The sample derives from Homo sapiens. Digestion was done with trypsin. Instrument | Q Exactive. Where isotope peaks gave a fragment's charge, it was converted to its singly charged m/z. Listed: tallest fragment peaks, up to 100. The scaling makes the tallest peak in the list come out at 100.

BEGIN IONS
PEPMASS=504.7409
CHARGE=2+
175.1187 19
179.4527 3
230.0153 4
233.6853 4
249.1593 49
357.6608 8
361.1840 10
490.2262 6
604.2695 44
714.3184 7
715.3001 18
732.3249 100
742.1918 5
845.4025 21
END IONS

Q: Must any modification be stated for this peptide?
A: No, there is none to report.

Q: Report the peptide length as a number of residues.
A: Residue count: 8.

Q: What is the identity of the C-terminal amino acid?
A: It is arginine (R).

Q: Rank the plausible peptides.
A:
1. YLQNEGER, probability 0.99

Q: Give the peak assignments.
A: 732.3249 is y6+, 249.1593 is a2+, 604.2695 is y5+, 845.4025 is y7+, 175.1187 is y1+, 715.3001 is y6-NH3+, 361.1840 is y3+, 357.6608 is y6-H2O++, 714.3184 is y6-H2O+, 490.2262 is y4+

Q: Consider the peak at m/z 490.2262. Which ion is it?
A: mz=490.2262; ion=y4+; description=the last 4 residues (EGER), charge 1+

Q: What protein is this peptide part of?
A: Acetyl-CoA carboxylase 1 (ACACA, Q13085), residues 1441 to 1448 (shared; other genes: 1).

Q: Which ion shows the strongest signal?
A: The peak at m/z 732.3249 is y6+: the last 6 residues (QNEGER), charge 1+.

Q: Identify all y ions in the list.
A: y1, y3, y4, y5, y6 and y7.